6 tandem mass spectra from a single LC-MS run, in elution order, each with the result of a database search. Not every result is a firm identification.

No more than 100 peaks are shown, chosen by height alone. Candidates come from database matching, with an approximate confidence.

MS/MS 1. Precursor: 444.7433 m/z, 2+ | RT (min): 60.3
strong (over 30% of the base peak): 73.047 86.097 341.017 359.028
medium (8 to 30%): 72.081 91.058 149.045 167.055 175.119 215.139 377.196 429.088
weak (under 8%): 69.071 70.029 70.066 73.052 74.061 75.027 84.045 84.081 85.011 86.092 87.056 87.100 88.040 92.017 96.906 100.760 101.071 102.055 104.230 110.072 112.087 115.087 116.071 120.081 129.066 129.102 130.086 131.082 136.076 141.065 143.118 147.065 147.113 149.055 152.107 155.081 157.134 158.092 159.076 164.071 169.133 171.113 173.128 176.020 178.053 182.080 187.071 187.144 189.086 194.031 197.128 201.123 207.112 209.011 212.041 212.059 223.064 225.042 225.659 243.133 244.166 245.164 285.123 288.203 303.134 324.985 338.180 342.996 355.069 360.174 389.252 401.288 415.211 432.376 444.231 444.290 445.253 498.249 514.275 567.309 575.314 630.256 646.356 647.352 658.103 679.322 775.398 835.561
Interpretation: LEAGETLR
Confidence: weak
Peak identities: 175.12 -> y1; 288.20 -> y2; 389.25 -> y3; 575.31 -> y5; 646.36 -> y6; 775.40 -> y7; 243.13 -> b2; 158.09 -> y1-17; 215.14 -> a2; 74.06 -> Imm-T; 84.05 -> Imm-E-18; 86.10 -> Imm-L/I; 102.06 -> Imm-E; 112.09 -> Imm-R-17; 87.10 -> Imm-L/I isotope

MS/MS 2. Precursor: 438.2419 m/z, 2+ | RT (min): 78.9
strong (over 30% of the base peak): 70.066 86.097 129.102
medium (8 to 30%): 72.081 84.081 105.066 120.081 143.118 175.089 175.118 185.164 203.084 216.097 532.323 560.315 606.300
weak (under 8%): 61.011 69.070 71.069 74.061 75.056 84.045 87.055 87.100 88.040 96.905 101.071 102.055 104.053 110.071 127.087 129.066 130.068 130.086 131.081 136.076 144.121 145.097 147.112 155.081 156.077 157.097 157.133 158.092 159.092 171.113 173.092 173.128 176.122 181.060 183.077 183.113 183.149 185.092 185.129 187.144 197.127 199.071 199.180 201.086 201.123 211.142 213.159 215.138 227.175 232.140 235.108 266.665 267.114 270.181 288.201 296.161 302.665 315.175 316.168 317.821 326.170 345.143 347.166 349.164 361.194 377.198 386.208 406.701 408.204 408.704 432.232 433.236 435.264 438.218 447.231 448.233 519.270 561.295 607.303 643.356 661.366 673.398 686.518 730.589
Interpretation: MAILNSAR
Confidence: weak
Peak identities: 175.12 -> y1; 447.23 -> y4; 560.32 -> y5; 673.40 -> y6; 203.08 -> b2; 316.17 -> b3; 158.09 -> y1-17; 315.18 -> y3-18; 175.09 -> a2; 86.10 -> Imm-L/I; 87.06 -> Imm-N; 104.05 -> Imm-M; 87.10 -> Imm-L/I isotope; 176.12 -> y1 isotope

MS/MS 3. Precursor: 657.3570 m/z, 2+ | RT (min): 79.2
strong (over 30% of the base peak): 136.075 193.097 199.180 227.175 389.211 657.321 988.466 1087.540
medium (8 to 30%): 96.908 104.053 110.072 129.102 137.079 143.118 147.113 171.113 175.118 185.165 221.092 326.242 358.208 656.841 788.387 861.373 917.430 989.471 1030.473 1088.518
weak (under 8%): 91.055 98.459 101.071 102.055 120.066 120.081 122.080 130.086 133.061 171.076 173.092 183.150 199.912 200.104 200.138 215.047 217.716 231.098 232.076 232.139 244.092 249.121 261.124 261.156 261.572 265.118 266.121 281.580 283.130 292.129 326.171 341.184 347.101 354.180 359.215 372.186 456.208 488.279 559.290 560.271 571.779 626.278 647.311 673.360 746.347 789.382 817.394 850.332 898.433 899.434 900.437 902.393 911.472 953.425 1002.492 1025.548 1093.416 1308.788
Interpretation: ILVAEDNAVNQK
Confidence: very strong
Theoretical neutral mass: 1312.6987 Da
Peak identities: 147.11 -> y1; 389.21 -> y3; 488.28 -> y4; 673.36 -> y6; 788.39 -> y7; 917.43 -> y8; 988.47 -> y9; 1087.54 -> y10; 227.18 -> b2; 326.24 -> b3; 129.10 -> y1-18; 130.09 -> y1-17; 372.19 -> y3-17; 199.18 -> a2; 143.12 -> internal VA-28; 171.11 -> internal VA; 101.07 -> Imm-Q; 102.06 -> Imm-E; 989.47 -> y9 isotope

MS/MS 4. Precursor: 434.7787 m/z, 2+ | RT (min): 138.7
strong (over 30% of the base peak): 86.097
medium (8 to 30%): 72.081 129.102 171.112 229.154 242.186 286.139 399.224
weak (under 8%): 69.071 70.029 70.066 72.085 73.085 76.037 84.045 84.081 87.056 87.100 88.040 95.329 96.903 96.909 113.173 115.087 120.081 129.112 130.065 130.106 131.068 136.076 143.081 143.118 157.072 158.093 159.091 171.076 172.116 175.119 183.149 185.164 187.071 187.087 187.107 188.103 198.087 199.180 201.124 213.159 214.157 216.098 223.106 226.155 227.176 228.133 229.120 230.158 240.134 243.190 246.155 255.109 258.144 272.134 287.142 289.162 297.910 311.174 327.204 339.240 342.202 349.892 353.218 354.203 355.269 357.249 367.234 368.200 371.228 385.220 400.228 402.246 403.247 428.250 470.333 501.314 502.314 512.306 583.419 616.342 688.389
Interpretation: AVLDIPLK
Confidence: very weak
Lower-ranked matches: VDALLPLK, very weak
Peak identities, assuming the first: 357.25 -> y3; 470.33 -> y4; 171.11 -> b2; 399.22 -> b4; 512.31 -> b5; 129.10 -> y1-18; 242.19 -> y2-18; 339.24 -> y3-18; 143.12 -> a2; 371.23 -> a4; 201.12 -> internal LD-28; 229.12 -> internal LD; 342.20 -> internal LDI; 70.07 -> Imm-P; 72.08 -> Imm-V; 84.08 -> Imm-K-17; 86.10 -> Imm-L/I; 88.04 -> Imm-D; 73.09 -> Imm-V isotope; 87.10 -> Imm-L/I isotope; 130.11 -> y1-18 isotope; 172.12 -> b2 isotope; 243.19 -> y2-18 isotope; 400.23 -> b4 isotope
Probably mixed in: VINTWADVINR (3+), giving 175.12 -> y1; 213.16 -> b2; 289.16 -> y2; 327.20 -> b3; 402.25 -> y3; 428.25 -> b4; 501.31 -> y4; 616.34 -> y5

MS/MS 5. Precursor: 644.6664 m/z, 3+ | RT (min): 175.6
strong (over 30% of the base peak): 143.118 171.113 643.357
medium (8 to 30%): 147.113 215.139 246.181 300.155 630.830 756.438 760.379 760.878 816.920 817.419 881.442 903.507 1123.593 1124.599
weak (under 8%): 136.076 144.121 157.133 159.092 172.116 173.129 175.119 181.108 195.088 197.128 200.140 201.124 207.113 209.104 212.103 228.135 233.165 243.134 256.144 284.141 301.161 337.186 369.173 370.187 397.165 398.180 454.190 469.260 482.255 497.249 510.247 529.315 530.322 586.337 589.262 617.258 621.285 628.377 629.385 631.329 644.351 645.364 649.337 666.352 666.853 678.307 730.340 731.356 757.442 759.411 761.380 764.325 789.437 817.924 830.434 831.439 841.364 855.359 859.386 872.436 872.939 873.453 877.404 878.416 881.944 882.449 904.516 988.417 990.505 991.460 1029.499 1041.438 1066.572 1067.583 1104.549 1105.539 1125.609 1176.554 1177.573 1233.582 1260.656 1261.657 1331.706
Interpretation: no confident match

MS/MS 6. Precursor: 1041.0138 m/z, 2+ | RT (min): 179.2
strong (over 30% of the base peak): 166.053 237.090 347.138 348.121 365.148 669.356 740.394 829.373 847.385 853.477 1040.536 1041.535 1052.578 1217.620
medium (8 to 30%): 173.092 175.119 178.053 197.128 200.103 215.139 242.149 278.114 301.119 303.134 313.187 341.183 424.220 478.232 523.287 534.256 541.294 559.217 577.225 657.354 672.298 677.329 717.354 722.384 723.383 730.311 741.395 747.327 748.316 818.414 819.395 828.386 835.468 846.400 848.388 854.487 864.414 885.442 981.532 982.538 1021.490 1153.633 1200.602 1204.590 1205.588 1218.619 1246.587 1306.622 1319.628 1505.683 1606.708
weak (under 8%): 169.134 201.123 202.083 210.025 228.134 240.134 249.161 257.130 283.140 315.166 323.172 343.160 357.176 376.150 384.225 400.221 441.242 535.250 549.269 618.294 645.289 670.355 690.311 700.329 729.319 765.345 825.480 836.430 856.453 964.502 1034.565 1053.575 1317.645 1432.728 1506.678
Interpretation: no peptide assigned

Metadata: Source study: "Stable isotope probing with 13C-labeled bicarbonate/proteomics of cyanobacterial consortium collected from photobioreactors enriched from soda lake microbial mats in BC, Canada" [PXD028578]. Sample source (organism): Phormidium sp. OSCR. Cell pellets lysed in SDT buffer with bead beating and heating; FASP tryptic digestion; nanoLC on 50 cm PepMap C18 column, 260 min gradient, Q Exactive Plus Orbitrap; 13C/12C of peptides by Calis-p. The digestion used trypsin. Peptide fragmentation: HCD.